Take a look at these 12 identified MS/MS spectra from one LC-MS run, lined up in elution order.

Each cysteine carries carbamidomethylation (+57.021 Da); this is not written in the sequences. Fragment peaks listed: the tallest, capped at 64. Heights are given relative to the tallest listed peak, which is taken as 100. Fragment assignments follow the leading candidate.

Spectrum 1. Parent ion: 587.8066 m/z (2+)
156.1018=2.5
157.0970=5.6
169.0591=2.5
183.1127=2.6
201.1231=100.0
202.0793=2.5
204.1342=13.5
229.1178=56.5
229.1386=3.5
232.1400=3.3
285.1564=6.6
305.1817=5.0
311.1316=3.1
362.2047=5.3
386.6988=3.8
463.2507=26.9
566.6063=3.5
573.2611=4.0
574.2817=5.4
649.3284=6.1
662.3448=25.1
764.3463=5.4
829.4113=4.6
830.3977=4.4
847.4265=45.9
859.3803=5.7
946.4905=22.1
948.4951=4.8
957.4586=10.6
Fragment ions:
204.1342 → y2 +GK
305.1817 → y3 +T
362.2047 → y4 +G
463.2507 → y5 +T
662.3448 → y7 +AQ
847.4265 → y9 +GQ
946.4905 → y10 +V
229.1178 → b2 +DI
574.2817 → y6-NH3
386.6988 → y8-H2O²⁺
829.4113 → y9-H2O
830.3977 → y9-NH3
201.1231 → a2
157.0970 → int. VG
285.1564 → int. VGQ
Putative peptide: DIVGQAQTGTGK (99%)

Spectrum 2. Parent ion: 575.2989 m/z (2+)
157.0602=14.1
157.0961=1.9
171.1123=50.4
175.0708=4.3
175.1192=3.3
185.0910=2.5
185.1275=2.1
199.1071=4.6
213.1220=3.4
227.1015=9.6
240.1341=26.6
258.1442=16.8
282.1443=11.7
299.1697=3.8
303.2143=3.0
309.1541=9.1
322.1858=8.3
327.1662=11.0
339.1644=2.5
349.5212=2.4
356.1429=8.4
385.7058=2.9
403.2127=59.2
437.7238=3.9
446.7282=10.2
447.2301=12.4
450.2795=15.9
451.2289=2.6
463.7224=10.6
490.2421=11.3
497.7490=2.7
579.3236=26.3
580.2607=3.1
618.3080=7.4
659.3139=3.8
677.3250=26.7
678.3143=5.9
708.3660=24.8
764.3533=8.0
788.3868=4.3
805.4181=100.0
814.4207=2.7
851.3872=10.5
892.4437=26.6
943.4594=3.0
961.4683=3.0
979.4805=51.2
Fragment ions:
303.2143 → y2 +RK
450.2795 → y3 +F
579.3236 → y4 +E
708.3660 → y5 +E
805.4181 → y6 +P
403.2127 → y6²⁺
892.4437 → y7 +S
446.7282 → y7²⁺
979.4805 → y8 +S
490.2421 → y8²⁺
171.1123 → b2 +GL
258.1442 → b3 +S
788.3868 → y6-NH3
437.7238 → y7-H2O²⁺
961.4683 → y8-H2O
240.1341 → b3-H2O
327.1662 → b4-H2O
157.0602 → int. SS-H2O
157.0961 → int. SP-CO
175.0708 → int. SS
185.0910 → int. SP
199.1071 → int. PE-CO
227.1015 → int. PE
356.1429 → int. PEE
659.3139 → int. PEEFR
Putative peptide: GLSSPEEFRK (99%)

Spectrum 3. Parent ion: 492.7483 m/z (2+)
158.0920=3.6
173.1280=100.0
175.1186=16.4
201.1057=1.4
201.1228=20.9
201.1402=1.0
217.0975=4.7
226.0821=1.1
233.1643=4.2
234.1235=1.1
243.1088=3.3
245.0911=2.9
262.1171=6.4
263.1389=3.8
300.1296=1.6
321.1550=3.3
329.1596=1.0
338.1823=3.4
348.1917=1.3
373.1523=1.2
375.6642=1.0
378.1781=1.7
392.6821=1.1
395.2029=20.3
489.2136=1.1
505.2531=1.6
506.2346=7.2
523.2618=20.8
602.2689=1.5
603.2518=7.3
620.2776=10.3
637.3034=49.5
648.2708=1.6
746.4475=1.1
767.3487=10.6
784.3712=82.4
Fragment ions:
175.1186 → y1 +R
338.1823 → y2 +Y
395.2029 → y3 +G
523.2618 → y4 +Q
637.3034 → y5 +N
784.3712 → y6 +F
201.1228 → b2 +SL
348.1917 → b3 +F
158.0920 → y1-NH3
321.1550 → y2-NH3
378.1781 → y3-NH3
505.2531 → y4-H2O
506.2346 → y4-NH3
620.2776 → y5-NH3
767.3487 → y6-NH3
173.1280 → a2
234.1235 → int. FN-CO
243.1088 → int. NQ
262.1171 → int. FN
300.1296 → int. NQG
Putative peptide: SLFNQGYR (99%)

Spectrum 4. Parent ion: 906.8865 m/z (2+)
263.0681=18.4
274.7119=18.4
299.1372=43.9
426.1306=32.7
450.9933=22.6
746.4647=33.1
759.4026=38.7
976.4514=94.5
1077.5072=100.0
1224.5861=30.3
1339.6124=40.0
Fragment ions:
759.4026 → y7
976.4514 → y9 +GC
1077.5072 → y10 +T
1224.5861 → y11 +F
1339.6124 → y12 +D
299.1372 → a2
263.0681 → int. M(ox)D
426.1306 → int. YM(ox)D
Putative peptide: YYM(ox)DFTGCGNSLNVR (90%)

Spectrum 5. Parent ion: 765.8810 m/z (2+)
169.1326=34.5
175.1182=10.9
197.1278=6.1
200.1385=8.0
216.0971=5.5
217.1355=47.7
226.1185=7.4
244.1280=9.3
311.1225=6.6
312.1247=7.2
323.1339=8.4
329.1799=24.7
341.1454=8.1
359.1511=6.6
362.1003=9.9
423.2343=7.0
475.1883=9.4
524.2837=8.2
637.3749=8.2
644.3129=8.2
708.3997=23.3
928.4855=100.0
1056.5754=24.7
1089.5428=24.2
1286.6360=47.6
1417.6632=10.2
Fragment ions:
175.1182 → y1 +R
423.2343 → y3 +FT
524.2837 → y4 +T
637.3749 → y5 +L
708.3997 → y6 +A
928.4855 → y8 +YG
1056.5754 → y9 +K
1286.6360 → y11 +DD
1417.6632 → y12 +M
475.1883 → b4
217.1355 → a2
244.1280 → int. DK
362.1003 → int. MDD
Putative peptide: IMDDKYGALTFTR (99%)

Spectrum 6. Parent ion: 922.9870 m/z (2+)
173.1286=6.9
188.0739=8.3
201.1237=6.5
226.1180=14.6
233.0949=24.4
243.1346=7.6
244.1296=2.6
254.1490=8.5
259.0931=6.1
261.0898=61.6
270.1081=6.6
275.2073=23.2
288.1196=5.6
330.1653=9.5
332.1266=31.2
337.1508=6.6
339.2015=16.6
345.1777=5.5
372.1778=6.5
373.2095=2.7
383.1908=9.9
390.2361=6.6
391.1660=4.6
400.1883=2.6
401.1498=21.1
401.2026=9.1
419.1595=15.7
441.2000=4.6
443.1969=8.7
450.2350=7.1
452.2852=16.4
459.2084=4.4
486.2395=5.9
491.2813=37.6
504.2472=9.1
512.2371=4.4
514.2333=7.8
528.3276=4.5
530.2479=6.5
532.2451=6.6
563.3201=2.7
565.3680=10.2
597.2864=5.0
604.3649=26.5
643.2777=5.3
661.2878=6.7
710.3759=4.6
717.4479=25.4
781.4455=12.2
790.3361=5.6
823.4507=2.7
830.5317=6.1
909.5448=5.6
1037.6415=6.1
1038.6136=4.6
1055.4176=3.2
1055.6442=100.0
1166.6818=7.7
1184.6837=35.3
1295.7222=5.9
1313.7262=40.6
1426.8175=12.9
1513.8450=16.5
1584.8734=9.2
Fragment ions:
275.2073 → y2 +KK
390.2361 → y3 +D
491.2813 → y4 +T
604.3649 → y5 +I
717.4479 → y6 +L
830.5317 → y7 +I
1055.6442 → y9 +PQ
528.3276 → y9²⁺
1184.6837 → y10 +E
1313.7262 → y11 +E
1426.8175 → y12 +L
1513.8450 → y13 +S
1584.8734 → y14 +A
261.0898 → b2 +ME
332.1266 → b3 +A
419.1595 → b4 +S
532.2451 → b5 +L
661.2878 → b6 +E
790.3361 → b7 +E
373.2095 → y3-NH3
1037.6415 → y9-H2O
1038.6136 → y9-NH3
1166.6818 → y10-H2O
1295.7222 → y11-H2O
401.1498 → b4-H2O
514.2333 → b5-H2O
643.2777 → b6-H2O
233.0949 → a2
391.1660 → a4
504.2472 → a5
173.1286 → int. SL-CO
201.1237 → int. SL
226.1180 → int. PQ
243.1346 → int. LE
244.1296 → int. DK
259.0931 → int. EE
270.1081 → int. EAS-H2O
288.1196 → int. EAS
330.1653 → int. SLE
339.2015 → int. PQI
345.1777 → int. TDK
372.1778 → int. LEE
401.2026 → int. EASL
452.2852 → int. PQIL
459.2084 → int. SLEE
565.3680 → int. PQILI
Putative peptide: MEASLEEPQILITDKK (99%)

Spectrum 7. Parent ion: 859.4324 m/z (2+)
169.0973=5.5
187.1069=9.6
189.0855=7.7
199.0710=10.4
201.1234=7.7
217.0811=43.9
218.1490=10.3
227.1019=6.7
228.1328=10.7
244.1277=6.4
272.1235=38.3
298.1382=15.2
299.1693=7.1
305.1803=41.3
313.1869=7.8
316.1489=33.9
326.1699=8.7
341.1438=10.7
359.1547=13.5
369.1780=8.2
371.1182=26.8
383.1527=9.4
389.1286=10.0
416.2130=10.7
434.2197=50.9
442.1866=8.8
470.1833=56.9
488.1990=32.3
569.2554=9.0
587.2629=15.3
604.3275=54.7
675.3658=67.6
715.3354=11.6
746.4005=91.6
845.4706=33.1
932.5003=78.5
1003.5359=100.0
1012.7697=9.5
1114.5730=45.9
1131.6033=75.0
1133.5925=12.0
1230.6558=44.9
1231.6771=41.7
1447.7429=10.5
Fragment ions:
218.1490 → y2 +AK
305.1803 → y3 +S
434.2197 → y4 +E
604.3275 → y6 +GI
675.3658 → y7 +A
746.4005 → y8 +A
845.4706 → y9 +V
932.5003 → y10 +S
1003.5359 → y11 +A
1131.6033 → y12 +Q
1230.6558 → y13 +V
272.1235 → b3 +GDV
359.1547 → b4 +S
488.1990 → b5 +E
587.2629 → b6 +V
201.1234 → y2-NH3
416.2130 → y4-H2O
1114.5730 → y12-NH3
341.1438 → b4-H2O
470.1833 → b5-H2O
569.2554 → b6-H2O
244.1277 → a3
169.0973 → int. VS-H2O
187.1069 → int. VS
189.0855 → int. SE-CO
199.0710 → int. SE-H2O
217.0811 → int. SE
228.1328 → int. VQ
298.1382 → int. VSE-H2O
299.1693 → int. VQA
313.1869 → int. AAGI
316.1489 → int. VSE
Putative peptide: GDVSEVQASVAAGIESAK (99%)

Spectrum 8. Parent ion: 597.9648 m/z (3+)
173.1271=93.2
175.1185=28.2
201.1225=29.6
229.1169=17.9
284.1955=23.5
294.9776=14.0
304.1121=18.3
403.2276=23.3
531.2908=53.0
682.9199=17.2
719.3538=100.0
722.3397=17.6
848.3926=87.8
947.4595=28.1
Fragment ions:
175.1185 → y1 +R
403.2276 → y3 +ID
531.2908 → y4 +Q
719.3538 → y6 +GM
848.3926 → y7 +E
947.4595 → y8 +V
201.1225 → b2 +SL
173.1271 → a2
229.1169 → int. DL
304.1121 → int. STD
Putative peptide: SLSTDLEVVEGMQIDR (90%)

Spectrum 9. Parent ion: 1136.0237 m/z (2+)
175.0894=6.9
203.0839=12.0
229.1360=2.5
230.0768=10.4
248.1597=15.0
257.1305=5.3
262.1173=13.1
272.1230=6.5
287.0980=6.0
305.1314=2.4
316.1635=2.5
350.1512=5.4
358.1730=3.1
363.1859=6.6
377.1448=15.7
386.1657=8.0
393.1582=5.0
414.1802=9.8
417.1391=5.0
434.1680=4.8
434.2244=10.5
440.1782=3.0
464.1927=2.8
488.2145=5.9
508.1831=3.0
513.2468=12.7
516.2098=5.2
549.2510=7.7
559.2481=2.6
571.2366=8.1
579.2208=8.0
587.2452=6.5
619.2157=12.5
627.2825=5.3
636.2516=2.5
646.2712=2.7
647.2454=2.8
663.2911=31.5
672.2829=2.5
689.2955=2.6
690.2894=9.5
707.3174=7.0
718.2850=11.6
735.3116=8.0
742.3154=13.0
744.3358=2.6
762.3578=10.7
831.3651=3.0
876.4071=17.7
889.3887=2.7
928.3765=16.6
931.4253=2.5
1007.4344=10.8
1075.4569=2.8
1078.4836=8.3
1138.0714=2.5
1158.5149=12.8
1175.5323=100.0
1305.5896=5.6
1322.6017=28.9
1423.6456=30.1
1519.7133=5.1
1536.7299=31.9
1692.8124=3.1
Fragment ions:
248.1597 → y2 +TK
363.1859 → y3 +D
434.2244 → y4 +A
549.2510 → y5 +D
663.2911 → y6 +N
762.3578 → y7 +V
876.4071 → y8 +N
1007.4344 → y9 +M
1078.4836 → y10 +A
1175.5323 → y11 +P
1322.6017 → y12 +F
1423.6456 → y13 +T
1536.7299 → y14 +L
1692.8124 → y16 +GV
203.0839 → b2 +AM
350.1512 → b3 +F
464.1927 → b4 +N
579.2208 → b5 +D
735.3116 → b7 +GV
646.2712 → y6-NH3
1158.5149 → y11-NH3
1305.5896 → y12-NH3
1519.7133 → y14-NH3
619.2157 → b6-NH3
718.2850 → b7-NH3
831.3651 → b8-NH3
931.4253 → b9-H2O
175.0894 → a2
707.3174 → a7
230.0768 → int. ND
262.1173 → int. FN
272.1230 → int. DGV
287.0980 → int. NDG
316.1635 → int. FPA
377.1448 → int. FND
386.1657 → int. NDGV
393.1582 → int. MFN
414.1802 → int. PAMN
434.1680 → int. FNDG
508.1831 → int. MFND
513.2468 → int. PAMNV
Putative peptide: AMFNDGVLTFPAMNVNDADTK (99%)

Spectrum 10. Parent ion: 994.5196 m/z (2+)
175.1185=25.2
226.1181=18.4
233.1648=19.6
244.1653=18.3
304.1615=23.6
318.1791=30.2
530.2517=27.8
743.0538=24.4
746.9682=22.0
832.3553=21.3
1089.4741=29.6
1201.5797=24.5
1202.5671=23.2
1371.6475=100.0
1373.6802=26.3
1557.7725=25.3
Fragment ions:
175.1185 → y1 +R
304.1615 → y2 +E
530.2517 → y4 +PE
832.3553 → y7 +GMN
1201.5797 → y10 +IQQ
1371.6475 → y12 +GL
1557.7725 → y14 +SV
318.1791 → b3 +FLG
233.1648 → a2
Putative peptide: FLGLSVGLIQQGMNPEER (90%)

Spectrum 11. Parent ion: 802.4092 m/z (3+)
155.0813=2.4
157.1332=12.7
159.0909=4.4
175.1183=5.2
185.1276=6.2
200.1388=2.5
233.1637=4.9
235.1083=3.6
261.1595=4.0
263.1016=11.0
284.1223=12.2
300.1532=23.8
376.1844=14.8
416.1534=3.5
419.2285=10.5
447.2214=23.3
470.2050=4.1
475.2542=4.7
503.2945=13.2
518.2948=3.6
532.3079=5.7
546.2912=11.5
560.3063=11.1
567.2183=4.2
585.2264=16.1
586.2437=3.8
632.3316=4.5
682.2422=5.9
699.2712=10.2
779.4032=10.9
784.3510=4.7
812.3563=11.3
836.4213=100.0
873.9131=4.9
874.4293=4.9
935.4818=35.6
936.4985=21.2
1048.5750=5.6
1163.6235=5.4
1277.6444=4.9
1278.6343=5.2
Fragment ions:
175.1183 → y1 +R
503.2945 → y4 +NTI
632.3316 → y5 +E
779.4032 → y6 +F
836.4213 → y7 +G
935.4818 → y8 +V
1048.5750 → y9 +L
1277.6444 → y11 +DN
873.9131 → y15²⁺
185.1276 → b2 +AL
300.1532 → b3 +D
447.2214 → b4 +F
560.3063 → b5 +I
157.1332 → a2
419.2285 → a4
532.3079 → a5
155.0813 → int. PG
233.1637 → int. FI-CO
235.1083 → int. DF-CO
261.1595 → int. FI
263.1016 → int. DF
284.1223 → int. PGE
376.1844 → int. LDF
416.1534 → int. WDN
475.2542 → int. DFIV
585.2264 → int. PGEWD
699.2712 → int. PGEWDN
159.0909 → imm(W)
Putative peptide: ALDFIVPGEWDNLVGFENTIR (99%)

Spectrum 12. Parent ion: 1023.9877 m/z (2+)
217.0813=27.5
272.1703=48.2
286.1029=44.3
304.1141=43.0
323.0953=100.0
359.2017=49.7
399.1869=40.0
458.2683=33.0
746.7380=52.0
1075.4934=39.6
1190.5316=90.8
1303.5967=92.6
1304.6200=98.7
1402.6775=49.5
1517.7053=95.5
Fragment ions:
272.1703 → y2 +PR
359.2017 → y3 +S
458.2683 → y4 +V
1075.4934 → y9
1190.5316 → y10 +D
1303.5967 → y11 +I
1402.6775 → y12 +V
1517.7053 → y13 +D
217.0813 → b2 +SE
304.1141 → b3 +S
286.1029 → b3-H2O
399.1869 → b4-H2O
Putative peptide: SESLLDVIDEMNGWVSPR (90%)

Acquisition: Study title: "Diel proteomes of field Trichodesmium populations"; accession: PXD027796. Field populations of the nitrogen-fixing cyanobacterium Trichodesmium were sampled over a diel cycle in the subtropical Atlantic to follow day-night oscillations of the proteome. Colonies were collected in biological triplicate at several time points, and the study asks how photosynthesis and nitrogen fixation can occur together during the day. The sample: organism: Trichodesmium; material: colonies of mixed morphology; setting: open ocean surface, subtropical Atlantic; extract: SDS protein extract, tryptic digest. The protease used was trypsin. Mass spectrometer used: Q Exactive HF.